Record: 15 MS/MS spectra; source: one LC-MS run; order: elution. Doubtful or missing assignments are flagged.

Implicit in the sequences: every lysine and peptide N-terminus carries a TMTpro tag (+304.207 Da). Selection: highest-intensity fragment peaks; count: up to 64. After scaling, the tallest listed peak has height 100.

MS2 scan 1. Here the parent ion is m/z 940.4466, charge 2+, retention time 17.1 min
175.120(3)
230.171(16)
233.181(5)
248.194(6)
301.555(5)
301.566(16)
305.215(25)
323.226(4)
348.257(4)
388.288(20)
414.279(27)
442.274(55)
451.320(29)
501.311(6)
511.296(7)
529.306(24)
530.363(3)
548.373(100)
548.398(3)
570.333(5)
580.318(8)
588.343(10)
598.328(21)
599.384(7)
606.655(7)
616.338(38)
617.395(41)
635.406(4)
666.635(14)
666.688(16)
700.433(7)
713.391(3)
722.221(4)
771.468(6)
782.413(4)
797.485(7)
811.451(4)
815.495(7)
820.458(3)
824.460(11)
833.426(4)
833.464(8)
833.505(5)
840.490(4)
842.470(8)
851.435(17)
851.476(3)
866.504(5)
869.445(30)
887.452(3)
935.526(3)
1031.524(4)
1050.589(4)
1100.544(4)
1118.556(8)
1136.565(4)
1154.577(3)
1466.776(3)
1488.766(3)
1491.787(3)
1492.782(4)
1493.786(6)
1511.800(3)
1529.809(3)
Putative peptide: HSSPSS[+79.9663]PTS[+79.9663]PK
Estimated probability: 0.30
Alternatives: HSSPSS[+79.9663]PT[+79.9663]SPK (prob. 0.30); HSSPS[+79.9663]S[+79.9663]PTSPK (prob. 0.15); HSSPS[+79.9663]SPT[+79.9663]SPK (prob. 0.10)
Peak annotations for the leading candidate:
y2	548.373
b1	442.274
y3-H3PO4	617.395
b3	616.338
b6-H3PO4	869.445
y1	451.320
a1	414.279
intact tag	305.215
b2	529.306
b3-H2O	598.328
a3	588.343
b2-H2O	511.296
y5-H3PO4	815.495
a2	501.311
b5-H2O	782.413
y2-H2O	530.363
b4	713.391

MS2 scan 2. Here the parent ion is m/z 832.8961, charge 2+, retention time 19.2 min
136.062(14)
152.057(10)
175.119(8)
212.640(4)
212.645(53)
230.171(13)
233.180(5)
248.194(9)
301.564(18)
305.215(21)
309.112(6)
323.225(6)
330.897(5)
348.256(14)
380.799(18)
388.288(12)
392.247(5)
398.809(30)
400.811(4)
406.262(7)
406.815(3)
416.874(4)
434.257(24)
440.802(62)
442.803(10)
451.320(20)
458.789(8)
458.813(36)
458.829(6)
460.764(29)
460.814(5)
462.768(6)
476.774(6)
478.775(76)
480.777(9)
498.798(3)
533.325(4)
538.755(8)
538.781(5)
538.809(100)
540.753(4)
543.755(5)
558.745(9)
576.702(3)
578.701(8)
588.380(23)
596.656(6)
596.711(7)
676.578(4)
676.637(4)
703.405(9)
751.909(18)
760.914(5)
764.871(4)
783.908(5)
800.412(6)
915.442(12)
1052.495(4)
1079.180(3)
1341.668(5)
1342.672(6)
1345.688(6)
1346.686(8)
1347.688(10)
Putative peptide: EVS[+79.9663]M[+15.9949]DDHK
Estimated probability: 0.90
Peak annotations:
b1	434.257
y2	588.380
intact tag	305.215
y1	451.320
y3	703.405
a1	406.262
parent-H3PO4++	783.908
b2	533.325

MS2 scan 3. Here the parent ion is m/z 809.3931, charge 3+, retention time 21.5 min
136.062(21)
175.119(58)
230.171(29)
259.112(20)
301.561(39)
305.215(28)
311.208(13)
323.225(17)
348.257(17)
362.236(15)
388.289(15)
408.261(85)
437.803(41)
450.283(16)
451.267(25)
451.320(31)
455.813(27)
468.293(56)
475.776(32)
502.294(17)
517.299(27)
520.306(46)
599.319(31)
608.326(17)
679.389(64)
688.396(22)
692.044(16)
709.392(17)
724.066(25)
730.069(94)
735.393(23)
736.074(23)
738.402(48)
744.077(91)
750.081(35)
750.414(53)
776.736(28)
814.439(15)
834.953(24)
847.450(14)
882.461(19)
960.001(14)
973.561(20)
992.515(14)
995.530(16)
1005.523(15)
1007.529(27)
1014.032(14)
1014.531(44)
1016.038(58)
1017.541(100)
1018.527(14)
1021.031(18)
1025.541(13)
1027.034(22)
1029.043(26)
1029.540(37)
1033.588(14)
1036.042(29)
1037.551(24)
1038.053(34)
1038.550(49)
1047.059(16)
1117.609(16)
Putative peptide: GGTPAGS[+79.9663]TRGS[+79.9663]PTRPNPPVR
Estimated probability: 0.50
Alternatives: GGTPAGST[+79.9663]RGS[+79.9663]PTRPNPPVR (prob. 0.25); GGTPAGSTRGS[+79.9663]PT[+79.9663]RPNPPVR (prob. 0.05)
Peak annotations for the leading candidate:
y6	679.389
y1	175.119
y4	468.293
b3	520.306
parent-H3PO4+++	776.736
intact tag	305.215
y9++	517.299
y4-NH3	451.267
b5	688.396
b3-H2O	502.294
y4-H2O	450.283
b7-H3PO4	814.439
b1	362.236
y9	1033.588

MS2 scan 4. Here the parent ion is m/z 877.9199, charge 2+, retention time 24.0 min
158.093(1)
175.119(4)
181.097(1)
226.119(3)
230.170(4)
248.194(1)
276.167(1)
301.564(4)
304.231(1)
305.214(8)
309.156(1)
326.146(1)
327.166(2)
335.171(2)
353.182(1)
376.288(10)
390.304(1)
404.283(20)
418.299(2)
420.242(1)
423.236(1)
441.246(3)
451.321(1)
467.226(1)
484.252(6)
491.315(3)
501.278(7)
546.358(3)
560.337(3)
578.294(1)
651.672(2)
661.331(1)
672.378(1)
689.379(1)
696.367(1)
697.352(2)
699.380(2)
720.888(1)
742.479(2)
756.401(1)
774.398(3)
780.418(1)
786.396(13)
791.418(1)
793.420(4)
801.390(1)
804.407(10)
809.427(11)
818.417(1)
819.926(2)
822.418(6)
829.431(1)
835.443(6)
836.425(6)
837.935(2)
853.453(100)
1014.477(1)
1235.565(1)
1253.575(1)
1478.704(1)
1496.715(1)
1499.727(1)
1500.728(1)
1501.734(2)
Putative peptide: VSS[+79.9663]EDPGPTPQTR
Estimated probability: 0.98
Peak annotations:
y8	853.453
b1	404.283
b5-H3PO4	804.407
a1	376.288
intact tag	305.214
y4	501.278
y4-NH3	484.252
y8-H2O	835.443
y8-NH3	836.425
y1	175.119
internal PQ	226.119
b2	491.315
b3-H3PO4	560.337
internal TPQ	327.166
y6	699.380
y7	756.401
y2	276.167
internal PGPT	353.182
internal TPQ-H2O	309.156
b4-H3PO4	689.379
internal PGPTPQ	578.294
y12-H3PO4	1253.575
y1-NH3	158.093

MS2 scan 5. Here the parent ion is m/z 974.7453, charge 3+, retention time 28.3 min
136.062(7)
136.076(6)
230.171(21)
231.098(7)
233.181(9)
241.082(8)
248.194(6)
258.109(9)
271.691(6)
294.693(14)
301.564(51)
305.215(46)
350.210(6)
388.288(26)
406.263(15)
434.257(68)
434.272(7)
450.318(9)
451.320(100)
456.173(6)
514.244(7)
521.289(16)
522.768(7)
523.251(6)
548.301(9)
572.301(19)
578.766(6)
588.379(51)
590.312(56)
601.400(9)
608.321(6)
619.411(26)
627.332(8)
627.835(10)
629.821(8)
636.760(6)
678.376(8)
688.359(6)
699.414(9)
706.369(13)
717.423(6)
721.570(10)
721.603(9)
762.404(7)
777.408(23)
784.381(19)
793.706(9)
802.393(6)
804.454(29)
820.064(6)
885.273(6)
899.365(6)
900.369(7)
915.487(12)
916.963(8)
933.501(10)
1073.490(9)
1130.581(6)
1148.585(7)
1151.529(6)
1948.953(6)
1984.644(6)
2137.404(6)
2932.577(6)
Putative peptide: ESS[+79.9663]PDGS[+79.9663]YTEEQSQESEHK
Estimated probability: 0.40
Alternatives: ESS[+79.9663]PDGSYTEEQS[+79.9663]QESEHK (prob. 0.25); ESS[+79.9663]PDGSY[+79.9663]TEEQSQESEHK (prob. 0.15); ESS[+79.9663]PDGSYT[+79.9663]EEQSQESEHK (prob. 0.10)
Peak annotations for the leading candidate:
y1	451.320
b1	434.257
b3-H3PO4	590.312
y2	588.379
intact tag	305.215
y4	804.454
b2	521.289
a1	406.263
y2++	294.693
y5-H2O	915.487
y5	933.501
y3-H2O	699.414
internal EQ	258.109
y8-H2O++	629.821
y7	1148.585
b5	900.369
y6-NH3++	522.768
internal TE	231.098
y3-H2O++	350.210
y3	717.423
y7-H2O	1130.581
b5-H3PO4	802.393
immonium Y	136.076

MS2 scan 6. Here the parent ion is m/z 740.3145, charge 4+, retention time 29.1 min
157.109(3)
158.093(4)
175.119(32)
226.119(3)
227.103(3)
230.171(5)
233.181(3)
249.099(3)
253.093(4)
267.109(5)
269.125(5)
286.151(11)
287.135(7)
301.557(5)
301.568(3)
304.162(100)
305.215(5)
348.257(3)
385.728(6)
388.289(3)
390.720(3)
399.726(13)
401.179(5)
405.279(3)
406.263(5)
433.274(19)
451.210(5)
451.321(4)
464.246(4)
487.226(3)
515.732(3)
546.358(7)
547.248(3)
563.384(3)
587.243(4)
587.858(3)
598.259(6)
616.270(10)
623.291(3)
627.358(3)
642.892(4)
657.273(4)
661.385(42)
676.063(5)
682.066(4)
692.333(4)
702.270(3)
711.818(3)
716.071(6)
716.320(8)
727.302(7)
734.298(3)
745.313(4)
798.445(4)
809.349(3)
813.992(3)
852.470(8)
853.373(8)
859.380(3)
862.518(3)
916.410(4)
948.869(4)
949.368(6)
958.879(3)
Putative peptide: QLDHESDDADREDEERS[+79.9663]QDER
Estimated probability: 0.98
Peak annotations:
y2	304.162
b3	661.385
y1	175.119
b1	433.274
b4++	399.726
y2-H2O	286.151
y5-H3PO4	616.270
y2-NH3	287.135
b2	546.358
internal HE	267.109
y3-H2O	401.179
intact tag	305.215
y7-H3PO4++	451.210
y1-NH3	158.093
b4	798.445
b5++	464.246
internal DH	253.093
a1	405.279
y8-H3PO4++	515.732
b4-H2O++	390.720
y4	547.248
y1-H2O	157.109
internal HE-H2O	249.099

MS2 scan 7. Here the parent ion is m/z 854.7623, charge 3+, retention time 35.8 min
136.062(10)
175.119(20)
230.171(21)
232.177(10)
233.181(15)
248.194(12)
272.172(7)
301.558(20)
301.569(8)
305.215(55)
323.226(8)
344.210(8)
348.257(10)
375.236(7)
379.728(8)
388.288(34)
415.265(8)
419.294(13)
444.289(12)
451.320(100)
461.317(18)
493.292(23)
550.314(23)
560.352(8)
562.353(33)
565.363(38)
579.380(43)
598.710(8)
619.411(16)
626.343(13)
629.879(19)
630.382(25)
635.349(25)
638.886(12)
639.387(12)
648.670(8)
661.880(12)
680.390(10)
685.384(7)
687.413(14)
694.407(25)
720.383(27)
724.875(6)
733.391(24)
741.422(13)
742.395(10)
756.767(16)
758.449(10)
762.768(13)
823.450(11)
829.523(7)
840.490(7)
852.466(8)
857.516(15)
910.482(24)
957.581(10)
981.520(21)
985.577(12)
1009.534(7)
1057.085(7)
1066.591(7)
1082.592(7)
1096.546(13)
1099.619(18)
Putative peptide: RPEAVQNTS[+79.9663]VDASEDQK
Estimated probability: 0.80
Alternatives: RPEAVQNT[+79.9663]SVDASEDQK (prob. 0.20)
Peak annotations for the leading candidate:
y1	451.320
intact tag	305.215
y2	579.380
y2-NH3	562.353
y3	694.407
b9-H3PO4++	635.349
y5	910.482
b7++	550.314
b6++	493.292
y6	981.520
b1	461.317
b7	1099.619
b5	857.516
b3	687.413
y7	1096.546
b4-NH3	741.422
b6	985.577
y4	823.450
b11-H3PO4++	742.395
a6	957.581
b4	758.449
b4++	379.728
b3++	344.210
b7-NH3	1082.592
a5	829.523
b5-NH3	840.490

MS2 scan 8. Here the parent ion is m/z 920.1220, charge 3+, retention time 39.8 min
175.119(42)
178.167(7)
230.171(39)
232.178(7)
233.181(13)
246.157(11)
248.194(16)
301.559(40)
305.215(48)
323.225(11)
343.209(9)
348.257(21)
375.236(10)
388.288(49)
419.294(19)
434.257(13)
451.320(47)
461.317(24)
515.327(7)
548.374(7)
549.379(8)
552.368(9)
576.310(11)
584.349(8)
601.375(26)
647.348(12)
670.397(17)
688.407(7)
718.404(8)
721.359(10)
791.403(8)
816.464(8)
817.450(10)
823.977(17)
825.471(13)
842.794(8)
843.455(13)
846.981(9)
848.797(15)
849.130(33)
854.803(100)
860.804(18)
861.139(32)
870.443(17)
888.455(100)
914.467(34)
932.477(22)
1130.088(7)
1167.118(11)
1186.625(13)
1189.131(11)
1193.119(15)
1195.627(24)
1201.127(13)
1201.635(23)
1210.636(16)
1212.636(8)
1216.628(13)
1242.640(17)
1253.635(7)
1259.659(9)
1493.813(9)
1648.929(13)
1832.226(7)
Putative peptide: RAS[+79.9663]SEDT[+79.9663]LNKPGSASSGVAR
Estimated probability: 0.60
Alternatives: RASS[+79.9663]EDT[+79.9663]LNKPGSASSGVAR (prob. 0.30)
Peak annotations for the leading candidate:
y10	888.455
intact tag	305.215
y1	175.119
b3-H3PO4	601.375
b1	461.317
b6-H3PO4	932.477
y10-H2O	870.443
y7	647.348
y2	246.157
y6	576.310
b5-H3PO4	817.450
y9	791.403
b2-NH3	515.327
b4-H3PO4	688.407

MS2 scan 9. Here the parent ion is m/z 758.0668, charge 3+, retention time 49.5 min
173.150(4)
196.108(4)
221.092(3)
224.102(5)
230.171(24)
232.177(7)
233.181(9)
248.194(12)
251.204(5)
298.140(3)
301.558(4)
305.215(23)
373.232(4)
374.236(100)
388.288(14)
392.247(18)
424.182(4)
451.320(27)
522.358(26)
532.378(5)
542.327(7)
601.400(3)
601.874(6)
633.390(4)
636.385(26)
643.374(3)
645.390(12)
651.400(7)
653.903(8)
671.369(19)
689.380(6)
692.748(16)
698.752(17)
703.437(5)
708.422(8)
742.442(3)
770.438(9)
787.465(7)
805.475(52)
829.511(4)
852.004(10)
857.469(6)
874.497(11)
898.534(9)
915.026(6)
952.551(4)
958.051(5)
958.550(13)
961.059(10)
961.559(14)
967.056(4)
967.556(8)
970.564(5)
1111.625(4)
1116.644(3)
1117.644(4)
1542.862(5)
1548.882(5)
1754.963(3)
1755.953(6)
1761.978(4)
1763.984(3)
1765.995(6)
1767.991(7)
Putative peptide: S[+79.9663]PAEVKS[+79.9663]PGEAK
Estimated probability: 0.99
Peak annotations:
y5	805.475
y1	451.320
y2	522.358
intact tag	305.215
b4-H3PO4	671.369
y6-H3PO4	874.497
y11-H3PO4++	852.004
b5-H3PO4	770.438
y7-H3PO4++	653.903
y4	708.422
b3-H3PO4	542.327
y3	651.400
y5-H2O	787.465
b6-H3PO4++	601.874
y8-H3PO4++	703.437
y3-H2O	633.390
internal PAEVK	829.511
internal PAE	298.140

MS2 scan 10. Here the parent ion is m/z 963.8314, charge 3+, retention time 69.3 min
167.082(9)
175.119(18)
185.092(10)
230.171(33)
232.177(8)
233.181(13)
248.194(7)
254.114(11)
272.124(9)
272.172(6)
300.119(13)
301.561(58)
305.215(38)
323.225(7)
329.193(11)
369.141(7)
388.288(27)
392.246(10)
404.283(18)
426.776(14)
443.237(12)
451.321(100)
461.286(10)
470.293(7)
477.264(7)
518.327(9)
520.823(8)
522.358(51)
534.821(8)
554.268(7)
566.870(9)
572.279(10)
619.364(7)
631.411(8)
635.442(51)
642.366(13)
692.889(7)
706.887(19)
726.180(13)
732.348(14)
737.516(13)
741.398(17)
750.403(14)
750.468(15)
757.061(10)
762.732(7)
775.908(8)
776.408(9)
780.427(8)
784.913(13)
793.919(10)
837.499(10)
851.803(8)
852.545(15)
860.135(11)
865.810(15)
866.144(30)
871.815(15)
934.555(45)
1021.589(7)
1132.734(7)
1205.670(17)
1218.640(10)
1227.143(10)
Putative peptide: KDS[+79.9663]FSQESSPSSPSDLAK
Estimated probability: 0.90
Alternatives: KDSFS[+79.9663]QESSPSSPSDLAK (prob. 0.10)
Peak annotations for the leading candidate:
y1	451.321
y2	522.358
y3	635.442
y6	934.555
intact tag	305.215
b7-H3PO4++	706.887
y9	1205.670
y4	750.468
b2	852.545
b8-H3PO4++	750.403
b2++	426.776
b1	737.516
internal PSD	300.119
b6-H3PO4++	642.366
internal SSP-H2O	254.114
internal SP	185.092
b9-H3PO4++	793.919
y5	837.499
b3-H3PO4++	461.286
internal SSP	272.124
internal SP-H2O	167.082
b4-H3PO4++	534.821
y7	1021.589

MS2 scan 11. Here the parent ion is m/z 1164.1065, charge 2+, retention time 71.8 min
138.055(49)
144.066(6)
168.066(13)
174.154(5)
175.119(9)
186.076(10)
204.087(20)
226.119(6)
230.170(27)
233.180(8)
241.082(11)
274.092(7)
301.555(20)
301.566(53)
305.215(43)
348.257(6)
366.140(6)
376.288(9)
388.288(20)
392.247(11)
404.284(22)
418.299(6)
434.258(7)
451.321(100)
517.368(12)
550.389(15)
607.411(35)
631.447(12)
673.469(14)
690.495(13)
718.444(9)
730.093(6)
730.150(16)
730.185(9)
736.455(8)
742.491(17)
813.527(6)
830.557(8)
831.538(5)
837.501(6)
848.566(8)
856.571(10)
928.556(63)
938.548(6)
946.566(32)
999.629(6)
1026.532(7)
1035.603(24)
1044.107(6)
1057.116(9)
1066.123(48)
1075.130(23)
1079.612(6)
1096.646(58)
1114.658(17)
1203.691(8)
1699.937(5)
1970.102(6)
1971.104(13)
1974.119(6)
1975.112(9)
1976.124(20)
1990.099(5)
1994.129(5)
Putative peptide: VIRS[+79.9663]ADVS[+79.9663]PTTEGVK
Estimated probability: 0.98
Peak annotations:
y1	451.321
b6-H3PO4	928.556
intact tag	305.215
y3	607.411
y7	1035.603
b1	404.284
b4-H3PO4	742.491
y2	550.389
b3	673.469
b2	517.368
a1	376.288
y4-H2O	718.444
y4	736.455
y9-H3PO4	1203.691
b6	1026.532
b5-H3PO4	813.527
y5	837.501
y6	938.548

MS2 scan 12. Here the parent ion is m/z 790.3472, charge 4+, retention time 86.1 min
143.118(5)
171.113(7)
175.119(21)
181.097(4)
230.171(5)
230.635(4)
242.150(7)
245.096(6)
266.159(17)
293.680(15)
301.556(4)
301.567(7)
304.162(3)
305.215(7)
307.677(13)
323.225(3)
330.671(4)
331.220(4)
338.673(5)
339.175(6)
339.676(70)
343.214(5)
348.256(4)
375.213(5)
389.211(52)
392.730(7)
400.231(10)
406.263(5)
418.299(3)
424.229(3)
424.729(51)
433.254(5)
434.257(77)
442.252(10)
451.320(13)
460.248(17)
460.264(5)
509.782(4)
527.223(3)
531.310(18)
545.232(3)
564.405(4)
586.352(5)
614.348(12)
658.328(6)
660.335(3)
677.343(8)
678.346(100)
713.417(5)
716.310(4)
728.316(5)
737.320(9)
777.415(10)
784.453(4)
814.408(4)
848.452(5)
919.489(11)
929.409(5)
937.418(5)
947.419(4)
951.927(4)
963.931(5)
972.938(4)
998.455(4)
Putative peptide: EPM[+15.9949]VAAVAALTDARDS[+79.9663]DS[+79.9663]SDTDERR
Estimated probability: 0.20
Alternatives: EPM[+15.9949]VAAVAALTDARDS[+79.9663]DSS[+79.9663]DTDERR (prob. 0.15); EPM[+15.9949]VAAVAALTDARDS[+79.9663]DSSDT[+79.9663]DERR (prob. 0.15); EPM[+15.9949]VAAVAALT[+79.9663]DARDSDS[+79.9663]SDTDERR (prob. 0.15)
Peak annotations for the leading candidate:
b3	678.346
b1	434.257
y1	175.119
b2	531.310
b3-CH4SO	614.348
b6	919.489
b4	777.415
y3-H2O	442.252
internal VAA	242.150
intact tag	305.215
y5-H2O	658.328
b4-CH4SO	713.417
y5++	338.673
a1	406.263
y3	460.264
b5	848.452
y3++	230.635
y2	331.220
b5-CH4SO	784.453
y8-H3PO4	947.419
b3-H2O	660.335

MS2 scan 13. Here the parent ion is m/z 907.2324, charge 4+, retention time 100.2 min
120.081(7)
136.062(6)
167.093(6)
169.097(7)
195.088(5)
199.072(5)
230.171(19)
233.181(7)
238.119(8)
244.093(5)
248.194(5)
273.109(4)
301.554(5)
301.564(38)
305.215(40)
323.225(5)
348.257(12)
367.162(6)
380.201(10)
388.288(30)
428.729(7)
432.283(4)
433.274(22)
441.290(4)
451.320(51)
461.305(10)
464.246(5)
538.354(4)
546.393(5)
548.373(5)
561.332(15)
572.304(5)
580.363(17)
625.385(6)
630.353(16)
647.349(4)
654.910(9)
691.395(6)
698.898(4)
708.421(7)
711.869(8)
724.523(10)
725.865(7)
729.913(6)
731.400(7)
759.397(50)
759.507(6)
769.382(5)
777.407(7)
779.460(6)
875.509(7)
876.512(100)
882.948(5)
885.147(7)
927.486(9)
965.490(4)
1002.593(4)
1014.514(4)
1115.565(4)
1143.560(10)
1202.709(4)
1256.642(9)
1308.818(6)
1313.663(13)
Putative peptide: QQS[+79.9663]EPASELGHSLNENVLKPAQEK
Estimated probability: 0.99
Peak annotations:
y5	876.512
y1	451.320
b4-H3PO4	759.397
intact tag	305.215
b1	433.274
y2	580.363
b3-H3PO4	630.353
b2	561.332
b10-H3PO4	1313.663
b8-H3PO4	1143.560
y6++	654.910
b9-H3PO4	1256.642
b6-H3PO4	927.486
y3	708.421
internal PA	169.097
b11-H3PO4++	725.865
y3-NH3	691.395
y4	779.460
internal NVLK	759.507
y6	1308.818
internal GH-CO	167.093
internal GH	195.088
internal NE	244.093
b14-H3PO4++	882.948
b12-H3PO4++	769.382
internal LK	546.393
b7-H3PO4	1014.514

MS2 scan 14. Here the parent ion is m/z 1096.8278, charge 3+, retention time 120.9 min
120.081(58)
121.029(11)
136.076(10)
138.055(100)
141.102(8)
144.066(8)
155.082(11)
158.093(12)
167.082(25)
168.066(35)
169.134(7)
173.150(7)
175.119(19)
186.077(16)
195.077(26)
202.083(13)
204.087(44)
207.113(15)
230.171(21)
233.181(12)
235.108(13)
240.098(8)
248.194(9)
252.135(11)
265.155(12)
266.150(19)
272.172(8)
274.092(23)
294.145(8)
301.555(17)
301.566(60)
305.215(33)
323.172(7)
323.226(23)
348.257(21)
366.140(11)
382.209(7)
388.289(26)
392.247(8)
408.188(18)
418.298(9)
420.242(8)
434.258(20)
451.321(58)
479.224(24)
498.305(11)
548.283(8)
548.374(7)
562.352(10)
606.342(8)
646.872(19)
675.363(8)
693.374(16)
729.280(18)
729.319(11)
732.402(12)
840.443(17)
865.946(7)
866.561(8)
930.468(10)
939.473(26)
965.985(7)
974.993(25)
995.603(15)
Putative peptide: EKEPAEGNESS[+79.9663]EAPS[+79.9663]PVNAMNSFV
Estimated probability: 0.50
Alternatives: EKEPAEGNESS[+79.9663]EAPSPVNAMNS[+79.9663]FV (prob. 0.25); EKEPAEGNES[+79.9663]SEAPS[+79.9663]PVNAMNSFV (prob. 0.10)
Peak annotations for the leading candidate:
immonium F	120.081
intact tag	305.215
b12-H3PO4++	939.473
b13-H3PO4++	974.993
b1	434.258
b6++	646.872
b10++	840.443
b3	995.603
b8++	732.402
y2	265.155
b3++	498.305
b2	866.561

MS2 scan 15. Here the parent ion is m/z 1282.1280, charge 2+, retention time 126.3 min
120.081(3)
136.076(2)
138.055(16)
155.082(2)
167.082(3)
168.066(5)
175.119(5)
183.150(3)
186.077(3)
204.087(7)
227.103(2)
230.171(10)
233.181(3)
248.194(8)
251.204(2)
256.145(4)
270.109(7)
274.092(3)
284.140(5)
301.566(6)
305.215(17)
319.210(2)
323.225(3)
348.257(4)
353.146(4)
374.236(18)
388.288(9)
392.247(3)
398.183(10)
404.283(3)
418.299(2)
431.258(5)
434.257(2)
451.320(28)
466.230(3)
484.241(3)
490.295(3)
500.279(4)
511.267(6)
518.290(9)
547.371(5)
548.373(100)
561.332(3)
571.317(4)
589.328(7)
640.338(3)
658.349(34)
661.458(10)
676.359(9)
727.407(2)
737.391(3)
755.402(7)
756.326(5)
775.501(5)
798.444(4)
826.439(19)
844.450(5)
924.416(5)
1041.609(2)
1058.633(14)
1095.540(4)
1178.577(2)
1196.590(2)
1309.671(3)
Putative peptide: S[+79.9663]GSASPAPGDT[+79.9663]LPWNLPK
Estimated probability: 0.55
Alternatives: SGS[+79.9663]ASPAPGDT[+79.9663]LPWNLPK (prob. 0.30); S[+79.9663]GSAS[+79.9663]PAPGDTLPWNLPK (prob. 0.10)
Peak annotations for the leading candidate:
y2	548.373
y1	451.320
intact tag	305.215
y6	1058.633
internal PWN	398.183
y3	661.458
b3-H3PO4	518.290
b5-H3PO4	676.359
b4-H3PO4	589.328
internal PGD	270.109
internal LPWN	511.267
b7-H3PO4	844.450
y4	775.501
b7-H2O	924.416
b5-H2O	756.326
b2-H3PO4	431.258
internal PW	284.140
internal PW-CO	256.145
internal PG	155.082
y6-NH3	1041.609

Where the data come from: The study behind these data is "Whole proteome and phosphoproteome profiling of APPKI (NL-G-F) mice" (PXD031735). Species sampled: Mus musculus. Experimental condition: material: brain. The protein sample was treated with trypsin for digestion. Acquisition: HCD on Q Exactive HF.